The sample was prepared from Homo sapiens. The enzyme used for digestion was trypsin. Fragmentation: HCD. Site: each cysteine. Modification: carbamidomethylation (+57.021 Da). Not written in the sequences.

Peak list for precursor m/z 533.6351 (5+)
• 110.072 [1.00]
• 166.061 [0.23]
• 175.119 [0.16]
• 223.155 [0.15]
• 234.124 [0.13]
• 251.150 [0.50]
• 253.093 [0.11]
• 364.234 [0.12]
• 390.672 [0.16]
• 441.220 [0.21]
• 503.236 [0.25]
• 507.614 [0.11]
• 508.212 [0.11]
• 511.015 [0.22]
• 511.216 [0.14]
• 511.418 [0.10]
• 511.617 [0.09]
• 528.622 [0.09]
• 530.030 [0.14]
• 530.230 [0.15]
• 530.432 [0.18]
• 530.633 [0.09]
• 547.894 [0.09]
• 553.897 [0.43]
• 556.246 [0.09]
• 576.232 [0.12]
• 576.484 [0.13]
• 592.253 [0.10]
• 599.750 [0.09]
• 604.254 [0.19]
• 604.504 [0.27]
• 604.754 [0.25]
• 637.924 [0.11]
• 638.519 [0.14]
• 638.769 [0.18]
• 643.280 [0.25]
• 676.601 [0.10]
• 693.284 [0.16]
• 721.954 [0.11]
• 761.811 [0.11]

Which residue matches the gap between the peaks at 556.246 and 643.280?
The spacing comes out at 87.034. That corresponds to serine (S), residue mass 87.032.

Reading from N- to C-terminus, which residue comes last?
The residue is arginine (R).

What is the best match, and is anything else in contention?
1. IHIHHDHDHHSDHEHHSDHER (very strong)

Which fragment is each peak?
  110.072 imm. H
  175.119 y1
  223.155 a2
  251.150 b2
  253.093 internal-HD
  364.234 b3
  390.672 y6 2+
  441.220 y3
  503.236 b8 2+
  508.212 y12 3+
  511.015 y20 5+
  511.216 y20 5+ 13C
  511.418 y20 5+ 13C2
  511.617 y20 5+ 13C3
  530.030 parent-H2O 5+
  530.230 parent-NH3 5+
  530.432 parent-NH3 5+ 13C
  530.633 parent-NH3 5+ 13C2
  553.897 y13 3+
  556.246 y4
  592.253 y9 2+
  637.924 y15 3+
  643.280 y5
  693.284 y11 2+
  721.954 y17 3+
  761.811 y12 2+